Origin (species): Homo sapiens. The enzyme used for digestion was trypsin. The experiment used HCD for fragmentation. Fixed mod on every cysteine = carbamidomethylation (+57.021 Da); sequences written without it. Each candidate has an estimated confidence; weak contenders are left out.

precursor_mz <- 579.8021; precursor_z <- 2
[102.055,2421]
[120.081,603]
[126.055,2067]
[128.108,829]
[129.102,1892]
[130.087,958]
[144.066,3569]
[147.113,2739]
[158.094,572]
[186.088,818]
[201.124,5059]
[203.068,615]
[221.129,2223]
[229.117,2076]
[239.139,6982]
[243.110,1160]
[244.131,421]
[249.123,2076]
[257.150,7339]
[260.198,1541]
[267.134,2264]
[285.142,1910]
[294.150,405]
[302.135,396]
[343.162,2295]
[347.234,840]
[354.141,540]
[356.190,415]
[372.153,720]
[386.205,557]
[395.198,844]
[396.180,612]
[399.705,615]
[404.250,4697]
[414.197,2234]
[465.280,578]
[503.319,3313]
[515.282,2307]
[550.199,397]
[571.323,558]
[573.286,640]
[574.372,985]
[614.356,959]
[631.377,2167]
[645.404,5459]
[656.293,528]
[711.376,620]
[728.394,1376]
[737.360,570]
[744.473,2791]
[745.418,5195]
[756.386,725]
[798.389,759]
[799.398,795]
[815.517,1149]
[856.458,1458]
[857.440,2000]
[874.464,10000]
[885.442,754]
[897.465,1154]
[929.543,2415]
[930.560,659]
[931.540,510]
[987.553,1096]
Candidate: (+42.01)-ELENQVGSLK, 99%
Molecular formula: C49H83N13O19
Calculated monoisotopic mass: 1157.5928 Da
Error: -2.7 ppm
Explained intensity: 57%
Taxon: Homo sapiens
Order taken from the database: none
Fragment annotation:
[102.055,2421] (immonium E)
[120.081,603] (?)
[126.055,2067] (?)
[128.108,829] (?)
[129.102,1892] (y1-H2O)
[130.087,958] (y1-NH3)
[144.066,3569] (a1)
[147.113,2739] (y1)
[158.094,572] (?)
[186.088,818] (?)
[201.124,5059] (int(SL))
[203.068,615] (?)
[221.129,2223] (?)
[229.117,2076] (?)
[239.139,6982] (?)
[243.110,1160] (int(NQ))
[244.131,421] (int(VGS))
[249.123,2076] (?)
[257.150,7339] (a2)
[260.198,1541] (y2)
[267.134,2264] (b2-H2O)
[285.142,1910] (b2)
[294.150,405] (?)
[302.135,396] (?)
[343.162,2295] (?)
[347.234,840] (y3)
[354.141,540] (int(ENQ-H2O))
[356.190,415] (?)
[372.153,720] (int(ENQ))
[386.205,557] (?)
[395.198,844] (?)
[396.180,612] (b3-H2O)
[399.705,615] (?)
[404.250,4697] (y4)
[414.197,2234] (?)
[465.280,578] (?)
[503.319,3313] (y5)
[515.282,2307] (?)
[550.199,397] (?)
[571.323,558] (?)
[573.286,640] (?)
[574.372,985] (?)
[614.356,959] (y6-NH3)
[631.377,2167] (y6)
[645.404,5459] (?)
[656.293,528] (b5)
[711.376,620] (?)
[728.394,1376] (y7-NH3)
[737.360,570] (?)
[744.473,2791] (?)
[745.418,5195] (y7)
[756.386,725] (?)
[798.389,759] (?)
[799.398,795] (?)
[815.517,1149] (?)
[856.458,1458] (y8-H2O)
[857.440,2000] (y8-NH3)
[874.464,10000] (y8)
[885.442,754] (?)
[897.465,1154] (?)
[929.543,2415] (?)
[930.560,659] (?)
[931.540,510] (?)
[987.553,1096] (y9)